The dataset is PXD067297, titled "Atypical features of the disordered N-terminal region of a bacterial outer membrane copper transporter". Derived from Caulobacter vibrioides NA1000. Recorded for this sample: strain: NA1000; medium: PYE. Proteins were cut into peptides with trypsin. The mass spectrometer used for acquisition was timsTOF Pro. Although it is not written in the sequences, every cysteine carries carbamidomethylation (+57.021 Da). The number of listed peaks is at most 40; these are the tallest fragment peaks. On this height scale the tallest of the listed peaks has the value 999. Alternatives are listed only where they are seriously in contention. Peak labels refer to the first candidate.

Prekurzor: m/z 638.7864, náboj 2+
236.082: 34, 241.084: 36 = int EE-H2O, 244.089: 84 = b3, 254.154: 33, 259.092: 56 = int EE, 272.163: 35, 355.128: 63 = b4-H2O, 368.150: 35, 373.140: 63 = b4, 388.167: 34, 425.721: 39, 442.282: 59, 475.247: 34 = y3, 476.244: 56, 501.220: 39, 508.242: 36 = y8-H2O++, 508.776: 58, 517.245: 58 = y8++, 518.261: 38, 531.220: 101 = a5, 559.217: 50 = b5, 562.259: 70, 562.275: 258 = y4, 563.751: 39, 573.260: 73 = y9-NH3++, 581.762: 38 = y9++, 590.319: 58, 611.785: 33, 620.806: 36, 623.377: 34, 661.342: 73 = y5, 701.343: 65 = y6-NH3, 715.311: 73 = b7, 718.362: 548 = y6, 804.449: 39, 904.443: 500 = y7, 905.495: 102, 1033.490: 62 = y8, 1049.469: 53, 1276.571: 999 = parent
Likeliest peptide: GGEEWGVSHYR
How sure: 99%
Not ruled out: none found
PTMs: none
Chemical formula: C56H77N17O18
Monoisotopic mass: 1275.5632 Da
Precursor error: -3.9 ppm
Matched intensity: 78%
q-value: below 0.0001
Protein: Cyclopropane fatty acid synthase-like protein (CCNA_02684, A0A0H3CCT6)
Organism: Caulobacter vibrioides
Order not fixed by the main ion series: H9-R11